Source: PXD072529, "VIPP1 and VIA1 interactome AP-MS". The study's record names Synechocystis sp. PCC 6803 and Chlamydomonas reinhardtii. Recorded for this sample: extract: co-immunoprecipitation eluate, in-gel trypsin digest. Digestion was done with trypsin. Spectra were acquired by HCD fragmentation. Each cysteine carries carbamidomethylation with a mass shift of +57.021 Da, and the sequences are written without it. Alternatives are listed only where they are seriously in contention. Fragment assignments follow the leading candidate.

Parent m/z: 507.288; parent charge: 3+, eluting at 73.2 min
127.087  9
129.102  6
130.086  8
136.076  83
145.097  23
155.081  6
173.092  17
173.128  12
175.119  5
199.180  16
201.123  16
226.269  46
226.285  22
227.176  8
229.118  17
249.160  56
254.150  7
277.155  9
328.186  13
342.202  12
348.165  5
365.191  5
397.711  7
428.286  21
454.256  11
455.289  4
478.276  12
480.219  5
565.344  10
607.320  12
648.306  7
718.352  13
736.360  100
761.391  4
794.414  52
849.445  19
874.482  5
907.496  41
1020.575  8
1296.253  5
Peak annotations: 428.286 -> y4 | 565.344 -> y5 | 794.414 -> y8 | 397.711 -> y8^2 | 907.496 -> y9 | 454.256 -> y9^2 | 1020.575 -> y10 | 173.092 -> b2 | 129.102 -> y1-H2O | 130.086 -> y1-NH3 | 155.081 -> b2-H2O | 254.150 -> b3-H2O | 145.097 -> a2 | 328.186 -> internal VDL | 342.202 -> internal DLL | 455.289 -> internal DLLL
Match: ATVDLLLGGDHPAIK
Conf.: 0.90
Alternatives: none in contention
Modified residues: none | Formula: C68H114N18O21 | Theoretical neutral mass: 1518.8406 Da | Intensity explained: 34% | Cleavages seen: 6 of 14 | Species: Chlamydomonas reinhardtii